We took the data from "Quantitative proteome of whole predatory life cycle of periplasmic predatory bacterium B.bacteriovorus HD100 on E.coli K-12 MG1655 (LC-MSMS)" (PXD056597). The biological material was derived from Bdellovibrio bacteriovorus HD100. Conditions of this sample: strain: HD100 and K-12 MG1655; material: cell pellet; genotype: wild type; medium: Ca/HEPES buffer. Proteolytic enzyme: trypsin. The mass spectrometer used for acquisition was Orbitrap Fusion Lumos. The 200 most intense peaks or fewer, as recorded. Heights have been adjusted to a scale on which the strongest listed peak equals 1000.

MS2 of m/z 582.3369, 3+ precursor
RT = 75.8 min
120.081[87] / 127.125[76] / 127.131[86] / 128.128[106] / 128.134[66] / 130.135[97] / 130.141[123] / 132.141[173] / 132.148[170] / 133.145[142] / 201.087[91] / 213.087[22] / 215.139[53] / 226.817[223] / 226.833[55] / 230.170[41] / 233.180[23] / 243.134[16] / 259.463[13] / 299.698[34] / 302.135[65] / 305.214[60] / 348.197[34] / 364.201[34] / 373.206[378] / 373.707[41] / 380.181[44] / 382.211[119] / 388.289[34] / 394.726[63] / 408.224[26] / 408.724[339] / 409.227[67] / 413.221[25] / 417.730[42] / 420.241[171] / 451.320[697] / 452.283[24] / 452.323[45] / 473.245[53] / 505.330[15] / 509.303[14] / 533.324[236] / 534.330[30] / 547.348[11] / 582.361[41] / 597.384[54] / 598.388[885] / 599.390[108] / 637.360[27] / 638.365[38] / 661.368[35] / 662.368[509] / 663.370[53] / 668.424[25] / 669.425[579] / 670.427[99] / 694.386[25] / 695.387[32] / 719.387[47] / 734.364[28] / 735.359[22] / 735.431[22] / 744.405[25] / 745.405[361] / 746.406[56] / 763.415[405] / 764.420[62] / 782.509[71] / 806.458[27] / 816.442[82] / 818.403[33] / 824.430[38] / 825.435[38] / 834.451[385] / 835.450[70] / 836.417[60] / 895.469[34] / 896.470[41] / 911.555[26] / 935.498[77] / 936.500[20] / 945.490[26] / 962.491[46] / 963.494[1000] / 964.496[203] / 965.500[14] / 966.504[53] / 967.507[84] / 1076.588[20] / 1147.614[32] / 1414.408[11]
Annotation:
- F immonium, 120.081
- reporter ion, 127.125
- reporter ion, 127.131
- reporter ion, 128.128
- reporter ion, 128.134
- reporter ion, 130.135
- reporter ion, 130.141
- reporter ion, 132.141
- reporter ion, 132.148
- reporter ion, 133.145
- internal AE, 201.087
- internal LE-CO, 215.139
- internal LE, 243.134
- y(2)++, 299.698
- internal ETA, 302.135
- intact tag, 305.214
- b(1), 420.241
- y(1), 451.320
- y(1) isotope, 452.323
- a(2), 505.330
- b(2), 533.324
- b(2) isotope, 534.330
- y(2), 598.388
- y(2) isotope, 599.390
- b(3), 662.368
- b(3) isotope, 663.370
- y(3), 669.425
- y(3) isotope, 670.427
- b(4)-H2O, 745.405
- b(4)-H2O isotope, 746.406
- b(4), 763.415
- b(4) isotope, 764.420
- y(4), 782.509
- a(5), 806.458
- b(5)-H2O, 816.442
- b(5), 834.451
- b(5) isotope, 835.450
- y(5), 911.555
- a(6), 935.498
- a(6) isotope, 936.500
- b(6)-H2O, 945.490
- b(6), 963.494
- b(6) isotope, 964.496
- b(6) 2nd isotope, 965.500
- b(7), 1076.588
- b(8), 1147.614
Possible identities: {"(tmtpro)-DLETAEIAFK(tmtpro)": "almost certain"}
Modified residues: a TMTpro tag on the N-terminus and a TMTpro tag on K10 | Elemental formula: C67[13C]14H131N13[15N]4O24 | Calculated mass: 1743.9904 Da | Precursor error: -0.9 ppm | Intensity explained: 75% | Cleavages seen: 9 of 9 | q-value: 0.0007 | Protein's organism: Bdellovibrio bacteriovorus